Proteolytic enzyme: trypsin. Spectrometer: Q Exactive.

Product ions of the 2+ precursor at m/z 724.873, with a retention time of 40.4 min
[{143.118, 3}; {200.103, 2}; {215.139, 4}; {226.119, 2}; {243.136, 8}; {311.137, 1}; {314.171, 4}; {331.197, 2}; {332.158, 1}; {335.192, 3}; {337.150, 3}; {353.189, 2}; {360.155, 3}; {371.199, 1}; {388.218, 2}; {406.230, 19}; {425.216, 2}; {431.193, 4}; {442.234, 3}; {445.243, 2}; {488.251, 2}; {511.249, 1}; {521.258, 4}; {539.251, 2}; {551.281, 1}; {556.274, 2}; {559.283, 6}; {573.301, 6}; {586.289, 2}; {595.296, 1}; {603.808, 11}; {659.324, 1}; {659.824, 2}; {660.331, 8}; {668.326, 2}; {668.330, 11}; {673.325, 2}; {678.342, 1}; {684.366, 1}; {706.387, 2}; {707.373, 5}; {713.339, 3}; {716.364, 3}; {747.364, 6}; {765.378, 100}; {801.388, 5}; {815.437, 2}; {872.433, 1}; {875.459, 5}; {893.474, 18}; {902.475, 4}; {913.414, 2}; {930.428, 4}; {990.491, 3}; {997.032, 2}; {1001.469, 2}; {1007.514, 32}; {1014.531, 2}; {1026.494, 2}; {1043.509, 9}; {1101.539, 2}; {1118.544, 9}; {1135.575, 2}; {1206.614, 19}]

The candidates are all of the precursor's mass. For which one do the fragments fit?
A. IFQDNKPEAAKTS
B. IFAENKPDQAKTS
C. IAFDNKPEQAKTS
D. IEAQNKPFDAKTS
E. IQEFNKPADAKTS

Which one? D, IEAQNKPFDAKTS. b and y ions matched: 4 for A, 5 for B, 5 for C, 17 for D and 6 for E.

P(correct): 0.99
Marked peaks: 200.103 -> internal AQ | 215.139 -> a2 | 243.136 -> b2 | 314.171 -> b3 | 335.192 -> y3 | 360.155 -> internal PFD | 388.218 -> y4-H2O | 406.230 -> y4 | 431.193 -> internal PFDA | 442.234 -> b4 | 488.251 -> internal KPFD | 521.258 -> y5 | 539.251 -> b5-NH3 | 556.274 -> b5 | 559.283 -> y10-H2O^2 | 595.296 -> y11-NH3^2 | 603.808 -> y11^2 | 659.324 -> y12-H2O^2 | 659.824 -> y12-NH3^2 | 660.331 -> internal PFDAKT | 668.326 -> y6 | 668.330 -> y12^2 | 684.366 -> b6 | 716.364 -> p-NH3^2 | 747.364 -> y7-H2O | 765.378 -> y7 | 875.459 -> y8-H2O | 893.474 -> y8 | 990.491 -> y9-NH3 | 1007.514 -> y9 | 1026.494 -> b9-NH3 | 1043.509 -> b9 | 1118.544 -> y10-NH3 | 1135.575 -> y10 | 1206.614 -> y11